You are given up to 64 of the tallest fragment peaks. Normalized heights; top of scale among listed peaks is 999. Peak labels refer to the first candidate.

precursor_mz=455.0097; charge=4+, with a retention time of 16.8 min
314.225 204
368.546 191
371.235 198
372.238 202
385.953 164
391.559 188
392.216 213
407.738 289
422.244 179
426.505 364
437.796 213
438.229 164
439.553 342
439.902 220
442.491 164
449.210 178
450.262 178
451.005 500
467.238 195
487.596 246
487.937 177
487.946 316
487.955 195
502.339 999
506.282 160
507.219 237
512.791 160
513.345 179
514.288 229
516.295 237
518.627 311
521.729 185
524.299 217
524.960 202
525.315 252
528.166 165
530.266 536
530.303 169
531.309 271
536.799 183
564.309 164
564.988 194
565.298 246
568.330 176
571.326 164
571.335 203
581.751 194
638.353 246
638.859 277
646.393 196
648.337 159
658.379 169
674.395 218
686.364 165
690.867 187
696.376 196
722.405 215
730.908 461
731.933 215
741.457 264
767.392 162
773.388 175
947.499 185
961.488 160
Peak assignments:
502.339,y4
638.353,y10++
730.908,y12++
487.596,y12+++
530.303,y13+++
741.457,b7
371.235,b7++
565.298,b10++
530.266,y8-NH3++
722.405,y12-NH3++
512.791,b9-H2O++
638.859,y10++ 13C
Proposed sequence: DLKGKAKWDSWNKLK (strong)
Monoisotopic mass: 1815.9996 Da | Precursor mass error: +5.6 ppm | Share of listed intensity explained: 27% | Bonds covered: 6 of 14 | Species: Mus musculus | Precursor neutral mass: 1816.010 Da

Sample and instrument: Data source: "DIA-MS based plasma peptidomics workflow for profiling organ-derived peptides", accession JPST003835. The sample under study is from Mus musculus. The sample: material: liver; extract: endogenous peptide extract. The peptides were not produced by a protease digestion step. Measurements were performed with timsTOF HT as the instrument.